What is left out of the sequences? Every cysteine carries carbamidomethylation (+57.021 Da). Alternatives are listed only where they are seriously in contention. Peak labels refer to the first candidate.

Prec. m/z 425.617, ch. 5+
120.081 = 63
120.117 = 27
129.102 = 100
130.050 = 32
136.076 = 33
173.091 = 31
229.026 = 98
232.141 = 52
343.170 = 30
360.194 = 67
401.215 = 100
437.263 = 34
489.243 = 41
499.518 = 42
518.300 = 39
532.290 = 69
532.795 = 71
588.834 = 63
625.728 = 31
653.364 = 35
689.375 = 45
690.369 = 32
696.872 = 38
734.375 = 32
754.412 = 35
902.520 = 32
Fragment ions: y2 +GR (232.141); y3 +Q (360.194); y4 +E (489.243); b9++ (532.290); b10++ +I (588.834); b11++ +E (653.364); b12++ +S (696.872); y3-NH3 (343.170); b9++ 13C (532.795)
Top hit: KAHEWARAIIESDQEQGR [highly likely]
Modified residues: none
Molecular formula: C90H142N30O30

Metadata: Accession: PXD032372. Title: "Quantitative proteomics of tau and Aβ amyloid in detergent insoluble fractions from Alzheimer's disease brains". Sample organism: Homo sapiens. Sample details: material: frontal cortex; clinical group: Alzheimer's disease. The protease here was Lys-N. How were the spectra acquired? On Orbitrap Eclipse, using HCD.